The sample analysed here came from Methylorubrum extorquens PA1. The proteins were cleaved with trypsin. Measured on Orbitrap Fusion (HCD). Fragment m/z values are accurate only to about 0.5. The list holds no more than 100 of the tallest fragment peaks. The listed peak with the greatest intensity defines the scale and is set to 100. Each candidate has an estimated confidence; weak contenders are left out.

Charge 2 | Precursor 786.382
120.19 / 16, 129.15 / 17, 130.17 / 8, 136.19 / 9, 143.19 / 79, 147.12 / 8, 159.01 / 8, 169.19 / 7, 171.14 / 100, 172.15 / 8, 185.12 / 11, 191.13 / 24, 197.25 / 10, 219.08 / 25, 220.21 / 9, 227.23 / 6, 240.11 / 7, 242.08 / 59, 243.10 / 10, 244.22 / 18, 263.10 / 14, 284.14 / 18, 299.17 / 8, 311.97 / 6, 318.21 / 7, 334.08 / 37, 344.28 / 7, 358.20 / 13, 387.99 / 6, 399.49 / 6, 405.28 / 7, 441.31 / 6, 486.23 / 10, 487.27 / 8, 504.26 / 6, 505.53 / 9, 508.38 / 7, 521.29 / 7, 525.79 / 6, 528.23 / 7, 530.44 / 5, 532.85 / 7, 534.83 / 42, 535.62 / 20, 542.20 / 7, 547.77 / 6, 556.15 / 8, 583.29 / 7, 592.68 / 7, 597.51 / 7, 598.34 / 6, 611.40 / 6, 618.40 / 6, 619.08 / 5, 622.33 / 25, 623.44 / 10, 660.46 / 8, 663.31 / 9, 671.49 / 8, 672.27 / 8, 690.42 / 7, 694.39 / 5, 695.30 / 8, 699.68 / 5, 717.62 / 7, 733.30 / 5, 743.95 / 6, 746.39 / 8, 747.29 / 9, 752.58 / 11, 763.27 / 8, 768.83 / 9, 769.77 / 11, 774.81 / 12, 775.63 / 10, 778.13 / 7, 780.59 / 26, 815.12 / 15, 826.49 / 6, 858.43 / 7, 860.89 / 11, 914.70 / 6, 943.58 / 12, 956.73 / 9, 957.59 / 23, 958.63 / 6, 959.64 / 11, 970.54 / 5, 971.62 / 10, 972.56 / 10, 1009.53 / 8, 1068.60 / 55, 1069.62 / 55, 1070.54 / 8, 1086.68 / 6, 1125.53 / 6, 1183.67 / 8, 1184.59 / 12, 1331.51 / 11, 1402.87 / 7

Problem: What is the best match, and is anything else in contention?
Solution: AVAFDPWYTYNPK
Chance of being right: 99%

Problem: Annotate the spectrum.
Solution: 171.14 b(2) | 143.19 a(2) | 242.08 b(3) | 1068.60 y(8) | 534.83 y(8)^2 | 622.33 y(5) | 244.22 y(2) | 129.15 y(1)-H2O | 120.19 F immonium | 358.20 y(3) | 623.44 y(5) M+1 | 971.62 y(7) | 486.23 b(5)-H2O | 136.19 Y immonium | 147.12 y(1) | 159.01 W immonium | 1183.67 y(9) | 583.29 b(6)-H2O | 521.29 y(4) | 227.23 y(2)-NH3